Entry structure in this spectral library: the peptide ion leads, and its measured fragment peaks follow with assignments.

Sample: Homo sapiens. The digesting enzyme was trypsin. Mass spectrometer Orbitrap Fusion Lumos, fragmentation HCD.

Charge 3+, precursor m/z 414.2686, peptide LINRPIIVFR
86.10 85 imm L/I
87.05 5 imm N
89.06 8
112.09 10 imm R-NH3
116.07 5
120.08 17 imm F
129.10 5
133.09 8
158.09 6 y1-NH3
175.12 31 y1
178.39 100
183.15 9 int(PI-CO)
199.18 37 a2
211.15 8 int(PI)
234.17 6
254.12 21
254.15 8
260.20 9
271.15 12 int(NR)
290.01 8
301.12 8
305.16 13 y2-NH3
322.19 9 y2
344.98 44
368.25 7
384.24 10 int(INR)
421.26 23 y3
481.29 11 int(INRP)
499.30 20 y8-NH3^2+
507.81 94 y8^2+
534.34 21 y4
543.38 17
564.36 47 y9^2+
566.38 8
594.36 13
665.45 8
707.46 9 b6
744.48 60 y6
812.52 8
874.83 10
Probability correct: 99%